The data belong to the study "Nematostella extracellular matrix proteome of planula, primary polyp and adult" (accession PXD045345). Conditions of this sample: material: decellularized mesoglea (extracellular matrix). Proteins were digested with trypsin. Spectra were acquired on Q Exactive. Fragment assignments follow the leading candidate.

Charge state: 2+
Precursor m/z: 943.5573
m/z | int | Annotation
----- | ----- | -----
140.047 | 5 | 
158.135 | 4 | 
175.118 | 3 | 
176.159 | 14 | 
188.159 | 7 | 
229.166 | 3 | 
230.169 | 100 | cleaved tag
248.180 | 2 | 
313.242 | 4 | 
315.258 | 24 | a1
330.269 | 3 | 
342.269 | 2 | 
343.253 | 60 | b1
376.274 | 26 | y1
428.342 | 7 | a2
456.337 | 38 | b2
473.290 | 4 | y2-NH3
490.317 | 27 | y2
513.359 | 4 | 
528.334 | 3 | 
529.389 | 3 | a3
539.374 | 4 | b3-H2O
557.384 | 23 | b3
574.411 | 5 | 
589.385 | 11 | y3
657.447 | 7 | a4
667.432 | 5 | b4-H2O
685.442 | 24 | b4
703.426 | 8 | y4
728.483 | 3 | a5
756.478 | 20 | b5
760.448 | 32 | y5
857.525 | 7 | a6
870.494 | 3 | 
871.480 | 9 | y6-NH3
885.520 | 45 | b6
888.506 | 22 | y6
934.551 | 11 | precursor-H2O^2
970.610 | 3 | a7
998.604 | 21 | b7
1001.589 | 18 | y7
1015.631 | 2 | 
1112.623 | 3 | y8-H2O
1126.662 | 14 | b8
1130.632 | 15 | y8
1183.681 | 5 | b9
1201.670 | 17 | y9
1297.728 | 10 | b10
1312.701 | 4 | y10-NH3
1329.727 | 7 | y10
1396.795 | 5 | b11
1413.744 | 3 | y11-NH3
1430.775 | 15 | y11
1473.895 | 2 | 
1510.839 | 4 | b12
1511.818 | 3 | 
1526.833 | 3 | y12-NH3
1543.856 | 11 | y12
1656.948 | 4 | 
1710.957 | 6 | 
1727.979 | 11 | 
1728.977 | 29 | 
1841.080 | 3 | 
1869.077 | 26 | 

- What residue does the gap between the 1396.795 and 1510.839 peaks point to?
  With a residue mass of 114.043, asparagine (N) matches the gap of 114.044.

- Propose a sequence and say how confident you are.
  * (tmt)-LLTQAEIQGNVNK(tmt)	confident, 99%

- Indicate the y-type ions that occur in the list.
  y1, y2, y3, y4, y5, y6, y7, y8, y9, y10, y11 and y12.

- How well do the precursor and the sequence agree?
  The calculated m/z is 943.5592, so the error is -2.0 ppm.